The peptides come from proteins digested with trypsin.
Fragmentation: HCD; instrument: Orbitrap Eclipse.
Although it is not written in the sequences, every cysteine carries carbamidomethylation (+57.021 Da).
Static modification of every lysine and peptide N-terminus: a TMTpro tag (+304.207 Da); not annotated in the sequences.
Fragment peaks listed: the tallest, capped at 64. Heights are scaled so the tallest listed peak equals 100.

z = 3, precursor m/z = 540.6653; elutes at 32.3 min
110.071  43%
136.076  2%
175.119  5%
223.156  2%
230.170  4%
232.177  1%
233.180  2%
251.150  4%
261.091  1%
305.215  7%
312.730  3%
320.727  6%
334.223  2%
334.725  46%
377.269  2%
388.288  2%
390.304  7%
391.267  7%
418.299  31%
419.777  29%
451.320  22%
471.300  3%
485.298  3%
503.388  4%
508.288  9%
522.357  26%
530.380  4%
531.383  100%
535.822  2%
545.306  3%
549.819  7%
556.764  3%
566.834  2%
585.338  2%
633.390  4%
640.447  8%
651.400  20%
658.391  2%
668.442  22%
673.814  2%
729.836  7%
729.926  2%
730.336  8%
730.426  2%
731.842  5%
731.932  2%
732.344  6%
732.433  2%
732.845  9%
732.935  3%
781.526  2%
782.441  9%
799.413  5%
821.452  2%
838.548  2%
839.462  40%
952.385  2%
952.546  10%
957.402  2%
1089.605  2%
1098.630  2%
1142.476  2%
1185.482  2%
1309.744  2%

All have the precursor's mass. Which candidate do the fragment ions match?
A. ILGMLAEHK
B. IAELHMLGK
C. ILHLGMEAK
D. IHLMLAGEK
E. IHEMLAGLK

C. Matched b and y ions per candidate: 6 for A, 3 for B, 20 for C, 6 for D and 3 for E.

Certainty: very high
Assignments: {"110.07": "imm(H)", "223.16": "internal LH-CO", "251.15": "internal LH", "261.09": "internal ME", "305.22": "cleaved tag", "334.73": "b3(2+)", "390.30": "a1", "391.27": "b4(2+)", "418.30": "b1", "419.78": "b5(2+)", "451.32": "y1", "485.30": "b6(2+)", "503.39": "a2", "522.36": "y2", "531.38": "b2", "545.31": "y7(2+)", "549.82": "b7(2+)", "585.34": "b8(2+)", "633.39": "y3-H2O", "640.45": "a3", "651.40": "y3", "668.44": "b3", "781.53": "b4", "782.44": "y4", "821.45": "y5-H2O", "838.55": "b5", "839.46": "y5", "952.55": "y6", "1089.61": "y7", "1098.63": "b7"}